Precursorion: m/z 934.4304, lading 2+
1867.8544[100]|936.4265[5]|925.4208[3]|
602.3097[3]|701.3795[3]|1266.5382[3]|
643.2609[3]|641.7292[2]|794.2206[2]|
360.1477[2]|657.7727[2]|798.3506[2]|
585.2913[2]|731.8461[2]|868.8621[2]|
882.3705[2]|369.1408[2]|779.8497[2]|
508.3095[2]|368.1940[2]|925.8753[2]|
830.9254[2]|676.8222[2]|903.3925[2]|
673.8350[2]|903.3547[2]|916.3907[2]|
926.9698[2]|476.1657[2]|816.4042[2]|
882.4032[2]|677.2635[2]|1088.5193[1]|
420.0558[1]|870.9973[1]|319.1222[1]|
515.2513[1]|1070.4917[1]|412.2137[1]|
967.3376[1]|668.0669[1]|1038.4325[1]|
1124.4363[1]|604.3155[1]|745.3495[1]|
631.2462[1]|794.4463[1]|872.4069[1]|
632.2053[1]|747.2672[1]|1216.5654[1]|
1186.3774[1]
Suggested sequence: [-17.0265]-QEPGEKQEEEVPTQEK
Estimated confidence: probable, 90%
Close rivals: none found
PTMs: cyclisation to pyroglutamate on the N-terminus
Chemical formula: C78H122N20O33
Calculated mass: 1866.8483 Da
Precursor mass error: -1.1 ppm
Bonds covered: 5 of 15
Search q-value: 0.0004
Measured neutral mass: 1866.846 Da
Order taken from the database: Q1-K6, P12-K16
Annotation:
585.2913 → y5-NH3+
602.3097 → y5+
701.3795 → y6+
925.4208 → p-H2O++
1038.4325 → b9+
1070.4917 → y9-H2O+
1088.5193 → y9+
1216.5654 → y10+
1266.5382 → b11+
1867.8544 → p+

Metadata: Digestion: trypsin. Which instrument? timsTOF Pro.